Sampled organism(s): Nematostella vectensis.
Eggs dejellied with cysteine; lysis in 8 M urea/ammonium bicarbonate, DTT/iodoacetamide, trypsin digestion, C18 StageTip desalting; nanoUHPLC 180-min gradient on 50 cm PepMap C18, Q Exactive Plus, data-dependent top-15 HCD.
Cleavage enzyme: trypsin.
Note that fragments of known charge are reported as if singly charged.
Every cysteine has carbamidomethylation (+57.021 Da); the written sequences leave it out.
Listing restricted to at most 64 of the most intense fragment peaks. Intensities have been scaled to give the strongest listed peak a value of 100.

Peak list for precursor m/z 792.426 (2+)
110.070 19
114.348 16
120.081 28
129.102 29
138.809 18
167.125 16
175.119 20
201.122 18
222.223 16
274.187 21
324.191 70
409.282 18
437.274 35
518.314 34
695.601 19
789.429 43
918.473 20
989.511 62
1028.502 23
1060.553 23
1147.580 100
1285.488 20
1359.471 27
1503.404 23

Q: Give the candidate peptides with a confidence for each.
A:
1) [Gln->pyro-Glu]-QVLLSAAEAAEMIVR (confidence 0.99)

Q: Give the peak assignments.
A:
175.119,y1+
274.187,y2+
518.314,y4+
789.429,y7+
918.473,y8+
989.511,y9+
1060.553,y10+
1147.580,y11+
324.191,b3+
437.274,b4+
409.282,a4+
201.122,internal LS

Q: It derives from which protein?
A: T-complex protein 1 subunit beta (NEMVEDRAFT_v1g191440, A7SMT1), residues 500 to 514; it is shared, with other genes numbering 2.

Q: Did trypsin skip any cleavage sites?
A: No.